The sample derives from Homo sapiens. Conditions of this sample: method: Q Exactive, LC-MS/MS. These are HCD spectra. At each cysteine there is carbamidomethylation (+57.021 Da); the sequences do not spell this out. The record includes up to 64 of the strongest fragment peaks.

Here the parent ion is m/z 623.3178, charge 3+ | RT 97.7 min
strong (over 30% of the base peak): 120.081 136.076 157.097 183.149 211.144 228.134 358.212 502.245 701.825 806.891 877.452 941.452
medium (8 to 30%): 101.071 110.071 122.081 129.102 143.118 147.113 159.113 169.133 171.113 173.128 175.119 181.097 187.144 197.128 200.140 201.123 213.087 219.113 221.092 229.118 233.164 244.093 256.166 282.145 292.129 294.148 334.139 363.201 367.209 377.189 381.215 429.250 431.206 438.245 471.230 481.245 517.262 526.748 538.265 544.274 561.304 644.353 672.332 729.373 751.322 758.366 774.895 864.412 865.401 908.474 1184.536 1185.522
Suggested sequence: VGVPLFADQPDNIAHM(+15.99)K
Reliability: 99%
Alternatives: -
Modified residues: oxidation on M16; Molecular formula: C83H130N22O25S; Backbone bonds with an ion: 11 of 16; From protein: UDP-glucuronosyltransferase 2B4 (UGT2B4, P06133); Residues the ladder does not order: V1-G2, F6-A7, D8-Q9, P10-D11, N12-I13
Peak identities: 101.071 imm Q, 110.071 imm H, 120.081 imm F, 129.102 a2, 147.113 y1, 157.097 b2, 256.166 b3, 294.148 y2, 334.139 FAD internal, 358.212 PLF internal, 367.209 y3-CH4SO, 429.250 PLFA internal, 431.206 y3, 438.245 y4-CH4SO, 471.230 y8²⁺, 502.245 y4, 526.748 y9-NH3²⁺, 538.265 y14³⁺, 544.274 PLFAD internal, 672.332 PLFADQ internal, 701.825 y12²⁺, 729.373 y6, 758.366 y13²⁺, 774.895 y14-CH4SO²⁺, 806.891 y14²⁺, 877.452 y8-CH4SO, 941.452 y8, 1184.536 y10